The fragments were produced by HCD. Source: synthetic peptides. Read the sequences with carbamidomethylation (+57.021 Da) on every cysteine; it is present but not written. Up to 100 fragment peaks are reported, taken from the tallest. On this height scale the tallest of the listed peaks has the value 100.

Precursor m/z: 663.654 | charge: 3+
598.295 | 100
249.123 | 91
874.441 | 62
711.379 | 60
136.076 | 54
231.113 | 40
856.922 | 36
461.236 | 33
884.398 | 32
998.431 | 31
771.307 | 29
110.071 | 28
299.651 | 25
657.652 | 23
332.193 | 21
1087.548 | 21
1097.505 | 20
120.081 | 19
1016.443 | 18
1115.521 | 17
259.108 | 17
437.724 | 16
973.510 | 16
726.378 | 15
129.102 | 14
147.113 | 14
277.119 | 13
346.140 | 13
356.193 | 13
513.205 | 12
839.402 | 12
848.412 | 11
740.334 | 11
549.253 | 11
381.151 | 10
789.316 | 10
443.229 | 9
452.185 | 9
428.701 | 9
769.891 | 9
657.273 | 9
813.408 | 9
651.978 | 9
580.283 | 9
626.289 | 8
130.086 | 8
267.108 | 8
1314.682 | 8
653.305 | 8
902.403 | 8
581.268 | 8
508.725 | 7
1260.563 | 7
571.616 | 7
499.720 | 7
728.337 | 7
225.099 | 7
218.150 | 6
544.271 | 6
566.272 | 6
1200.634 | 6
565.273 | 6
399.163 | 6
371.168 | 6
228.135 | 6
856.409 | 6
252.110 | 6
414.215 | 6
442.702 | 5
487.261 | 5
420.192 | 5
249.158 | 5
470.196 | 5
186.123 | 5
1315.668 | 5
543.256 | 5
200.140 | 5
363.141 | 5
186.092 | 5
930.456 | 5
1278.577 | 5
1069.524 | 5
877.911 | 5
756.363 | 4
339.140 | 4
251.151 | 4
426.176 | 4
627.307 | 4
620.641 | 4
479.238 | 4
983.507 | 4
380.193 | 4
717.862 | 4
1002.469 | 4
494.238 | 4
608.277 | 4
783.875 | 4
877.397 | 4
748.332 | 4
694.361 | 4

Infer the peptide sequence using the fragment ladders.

For precursor m/z 663.654 and charge 3+: neutral mass 1987.940 Da.

y-ion ladder, read starting at the C-terminus, from H2O plus a proton (19.018):
y1 147.113: +128.095 = K
y2 218.150: +71.037 = A
y3 332.193: +114.043 = N
y4 461.236: +129.043 = E
y5 598.295: +137.059 = H
y6 711.379: +113.084 = L/I
y7 874.441: +163.062 = Y
y8 973.510: +99.069 = V
y9 1087.548: +114.038 = N
y10 1200.634: +113.086 = L/I
y11 1314.682: +114.048 = N
MH+ minus the last y ion: 674.27 = a gap, not read here

b-ion ladder, read starting at the N-terminus, from a single proton (1.007):
b2 277.119: +276.112 = tentatively E + F, order unknown
b(n) 789.316: +512.197 = a gap, not read here
b(n) 902.403: +113.087 = L/I
b(n) 1016.443: +114.040 = N
b(n) 1115.521: +99.078 = V
b(n) 1278.577: +163.056 = Y

b 277.119 plus y 1314.682 differs from the neutral mass plus two protons by 398.15 = a gap, not read here

So far the sequence reads <276.112><398.15>NLNVYLHENAK, with masses in place of the unread parts. Mass does not tell L from I, so L stands for either.

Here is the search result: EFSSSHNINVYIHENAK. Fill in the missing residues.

276.112 = EF (calculated 276.111)
398.15 = SSSH (calculated 398.155)
Peptide mass: 1987.939 Da (calculated).

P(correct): 0.99
Matched peaks:
147.113,y(1)
218.150,y(2)
332.193,y(3)
461.236,y(4)
598.295,y(5)
299.651,y(5) 2+
711.379,y(6)
356.193,y(6) 2+
874.441,y(7)
437.724,y(7) 2+
973.510,y(8)
487.261,y(8) 2+
1087.548,y(9)
1200.634,y(10)
1314.682,y(11)
726.378,y(12) 2+
769.891,y(13) 2+
813.408,y(14) 2+
856.922,y(15) 2+
571.616,y(15) 3+
930.456,y(16) 2+
620.641,y(16) 3+
277.119,b(2)
789.316,b(7)
902.403,b(8)
1016.443,b(9)
508.725,b(9) 2+
1115.521,b(10)
1278.577,b(11)
129.102,y(1)-H2O
130.086,y(1)-NH3
200.140,y(2)-H2O
443.229,y(4)-H2O
580.283,y(5)-H2O
581.268,y(5)-NH3
717.862,y(12)-NH3 2+
848.412,y(15)-NH3 2+
259.108,b(2)-H2O
346.140,b(3)-H2O
771.307,b(7)-H2O
884.398,b(8)-H2O
442.702,b(8)-H2O 2+
998.431,b(9)-H2O
499.720,b(9)-H2O 2+
1097.505,b(10)-H2O
549.253,b(10)-H2O 2+
1260.563,b(11)-H2O
877.397,b(15)-H2O 2+
249.123,a(2)
657.652,parent-H2O 3+
225.099,int(SH)
228.135,int(NI)
251.151,int(IH)
252.110,int(HN)
267.108,int(HE)
339.140,int(SHN)
363.141,int(HEN-H2O)
380.193,int(IHE)
381.151,int(HEN)
399.163,int(SSSH)
414.215,int(YIH)
426.176,int(SSHN)
479.238,int(HNIN)
494.238,int(IHEN)
543.256,int(YIHE)
110.071,immonium H
120.081,immonium F
136.076,immonium Y